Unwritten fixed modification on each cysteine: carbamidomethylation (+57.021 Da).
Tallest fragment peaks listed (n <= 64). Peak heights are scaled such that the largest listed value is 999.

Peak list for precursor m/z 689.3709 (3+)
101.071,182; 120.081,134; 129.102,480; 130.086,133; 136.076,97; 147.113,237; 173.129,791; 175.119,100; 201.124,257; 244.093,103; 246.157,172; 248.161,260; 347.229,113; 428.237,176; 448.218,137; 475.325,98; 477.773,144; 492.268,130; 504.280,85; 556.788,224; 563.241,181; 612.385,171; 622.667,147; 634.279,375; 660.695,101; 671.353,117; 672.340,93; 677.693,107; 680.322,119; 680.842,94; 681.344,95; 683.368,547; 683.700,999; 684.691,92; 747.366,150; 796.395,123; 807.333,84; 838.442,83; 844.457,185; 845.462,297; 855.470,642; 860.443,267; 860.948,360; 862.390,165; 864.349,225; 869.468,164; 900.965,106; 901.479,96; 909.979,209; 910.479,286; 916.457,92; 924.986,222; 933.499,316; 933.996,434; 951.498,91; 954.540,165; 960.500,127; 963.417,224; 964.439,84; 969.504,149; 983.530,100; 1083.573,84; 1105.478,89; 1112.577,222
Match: SLQQRLEQEVNEHKVTK
Match probability: 99%
Modifications: none
Error: -0.4 ppm
Intensity explained: 70%
Precursor neutral mass: 2065.091 Da
Order not shown by the fragments: S1-L2, Q4-E7, V10-E12
Fragment annotation: y1+ at 147.11; y2+ at 248.16; y3+ at 347.23; y4+ at 475.33; y5+ at 612.39; y8+ at 954.54; y8++ at 477.77; y9+ at 1083.57; y14++ at 869.47; y15++ at 933.50; y15+++ at 622.67; b2+ at 201.12; b7+ at 855.47; b7++ at 428.24; b8+ at 983.53; b8++ at 492.27; b9+ at 1112.58; b9++ at 556.79; b13++ at 796.40; b14++ at 860.44; b15++ at 909.98; b16++ at 960.50; y1-H2O+ at 129.10; y1-NH3+ at 130.09; y14-NH3++ at 860.95; y15-NH3++ at 924.99; b7-NH3+ at 838.44; b15-H2O++ at 900.97; b16-H2O++ at 951.50; a2+ at 173.13; precursor-H2O+++ at 683.37; precursor-NH3+++ at 683.70; int NE at 244.09; Q immonium at 101.07; b15++ iso1 at 910.48; y15++ iso1 at 934.00

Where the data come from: The sample originates from Homo sapiens. Conditions of this sample: material: cultured breast cancer cells. The protease here was trypsin. Fragmented using HCD.